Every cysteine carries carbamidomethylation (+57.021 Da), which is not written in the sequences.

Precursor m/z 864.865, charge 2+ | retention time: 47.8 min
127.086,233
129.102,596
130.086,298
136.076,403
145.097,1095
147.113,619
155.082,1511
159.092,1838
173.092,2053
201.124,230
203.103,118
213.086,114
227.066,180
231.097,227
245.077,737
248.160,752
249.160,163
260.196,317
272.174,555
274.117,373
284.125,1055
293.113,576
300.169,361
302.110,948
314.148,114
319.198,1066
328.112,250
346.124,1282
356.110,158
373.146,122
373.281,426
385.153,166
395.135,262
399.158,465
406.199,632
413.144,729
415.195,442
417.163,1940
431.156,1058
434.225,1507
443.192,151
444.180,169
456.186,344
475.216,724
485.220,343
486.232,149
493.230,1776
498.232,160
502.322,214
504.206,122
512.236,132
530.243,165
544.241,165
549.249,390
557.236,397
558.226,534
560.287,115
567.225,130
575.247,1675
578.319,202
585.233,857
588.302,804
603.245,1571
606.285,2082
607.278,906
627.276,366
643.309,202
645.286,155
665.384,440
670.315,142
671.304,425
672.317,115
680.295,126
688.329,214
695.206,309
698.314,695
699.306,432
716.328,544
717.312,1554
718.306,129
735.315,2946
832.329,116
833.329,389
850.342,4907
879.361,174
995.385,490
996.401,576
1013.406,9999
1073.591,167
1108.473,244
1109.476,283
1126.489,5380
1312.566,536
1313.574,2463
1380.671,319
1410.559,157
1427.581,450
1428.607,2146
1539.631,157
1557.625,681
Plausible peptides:
1. ATEDWLYDEGDDATK (confident, 99%)
Mods: none
Calculated mass: 1727.7162 Da
Bonds covered: 12 of 14
Protein: Heat shock protein Hsp88 (SMACR_01721, A0A8S8ZYJ1)
Organism: Sordaria macrospora
Neutral mass: 1727.715 Da
Peptide ends: one end was not made by the enzyme
Order taken from the database: A1-T2, E9-G10
Ions assigned:
m/z 147.113: y1
m/z 248.160: y2
m/z 319.198: y3
m/z 434.225: y4
m/z 549.249: y5
m/z 735.315: y7
m/z 850.342: y8
m/z 1013.406: y9
m/z 1126.489: y10
m/z 1312.566: y11
m/z 1427.581: y12
m/z 173.092: b2
m/z 417.163: b4
m/z 603.245: b5
m/z 716.328: b6
m/z 129.102: y1-H2O
m/z 130.086: y1-NH3
m/z 717.312: y7-H2O
m/z 832.329: y8-H2O
m/z 995.385: y9-H2O
m/z 1108.473: y10-H2O
m/z 1109.476: y10-NH3
m/z 155.082: b2-H2O
m/z 284.125: b3-H2O
m/z 585.233: b5-H2O
m/z 698.314: b6-H2O
m/z 145.097: a2
m/z 575.247: a5
m/z 688.329: a6
m/z 203.103: TE-CO internal
m/z 213.086: TE-H2O internal
m/z 227.066: ED-H2O internal
m/z 231.097: TE internal
m/z 245.077: ED internal
m/z 272.174: WL-CO internal
m/z 300.169: WL internal
m/z 328.112: TED-H2O internal
m/z 346.124: TED internal
m/z 413.144: EDW-H2O internal
m/z 415.195: DWL internal
m/z 431.156: EDW internal
m/z 544.241: EDWL internal
m/z 136.076: Imm-Y
m/z 159.092: Imm-W

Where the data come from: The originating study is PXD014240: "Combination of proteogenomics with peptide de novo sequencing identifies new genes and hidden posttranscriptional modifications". Species sampled: Sordaria macrospora. Recorded for this sample: strain: R19027 (wild type); genotype: wild type; genome: PRJNA391581; material: mycelium; time: 7 days; medium: BMM liquid medium; method: trypsin digestion, pH 8. Peptides were generated by digestion with trypsin.